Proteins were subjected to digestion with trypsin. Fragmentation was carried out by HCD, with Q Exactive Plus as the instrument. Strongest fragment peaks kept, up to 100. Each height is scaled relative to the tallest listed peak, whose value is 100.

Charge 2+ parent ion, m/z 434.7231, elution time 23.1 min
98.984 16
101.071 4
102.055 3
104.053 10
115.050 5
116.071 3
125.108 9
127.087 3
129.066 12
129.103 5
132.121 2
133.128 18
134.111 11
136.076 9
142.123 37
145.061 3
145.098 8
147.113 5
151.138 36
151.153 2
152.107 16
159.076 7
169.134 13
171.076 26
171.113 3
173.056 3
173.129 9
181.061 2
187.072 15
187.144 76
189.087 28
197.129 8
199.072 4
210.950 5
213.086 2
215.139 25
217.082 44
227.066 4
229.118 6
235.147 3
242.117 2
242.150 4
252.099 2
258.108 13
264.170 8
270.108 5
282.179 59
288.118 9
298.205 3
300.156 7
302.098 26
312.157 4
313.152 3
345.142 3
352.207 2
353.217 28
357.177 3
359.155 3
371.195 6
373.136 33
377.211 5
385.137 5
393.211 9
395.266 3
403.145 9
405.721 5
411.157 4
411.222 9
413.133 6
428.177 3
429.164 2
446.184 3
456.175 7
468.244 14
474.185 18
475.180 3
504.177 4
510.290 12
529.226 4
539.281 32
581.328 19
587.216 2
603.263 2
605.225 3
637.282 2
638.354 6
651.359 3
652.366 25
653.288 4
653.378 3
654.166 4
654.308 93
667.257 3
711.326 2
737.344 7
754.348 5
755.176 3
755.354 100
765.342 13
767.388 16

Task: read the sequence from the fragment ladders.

Precursor at m/z 434.7231 and 2+, hence neutral mass 867.432 Da.

From a start of water plus a proton (19.018), the y ions read from the C-terminal end:
y1 151.138: +132.120 = K(+4.03)
y2 282.179: +131.041 = M
y3 411.222: +129.043 = E
y4 510.290: +99.068 = V
y5 581.328: +71.038 = A
y6 652.366: +71.038 = A
y7 767.388: +115.022 = D
Step from the last y ion to MH+: 101.05 = T

Stepping through the b ions from the N-terminus, beginning from a proton (1.007):
b2 217.082: +216.075 = a gap (could be C + L/I, or D + T, or E + S, in either order)
b3 288.118: +71.036 = A
b4 359.155: +71.037 = A

The sequence assigned to this spectrum is TDAAVEMK[Label:2H(4)], and its computed mass is 867.431 Da.

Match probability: 99%
Fragment annotation: {"151.138": "y(1)", "282.179": "y(2)", "411.222": "y(3)", "510.290": "y(4)", "581.328": "y(5)", "652.366": "y(6)", "767.388": "y(7)", "217.082": "b(2)", "288.118": "b(3)", "359.155": "b(4)", "133.128": "y(1)-H2O", "134.111": "y(1)-NH3", "264.170": "y(2)-H2O", "393.211": "y(3)-H2O", "199.072": "b(2)-H2O", "270.108": "b(3)-H2O", "189.087": "a(2)", "242.150": "int(AAV)", "258.108": "int(DAA)", "300.156": "int(AVE)", "357.177": "int(DAAV)", "371.195": "int(AAVE)", "102.055": "immonium E", "104.053": "immonium M"}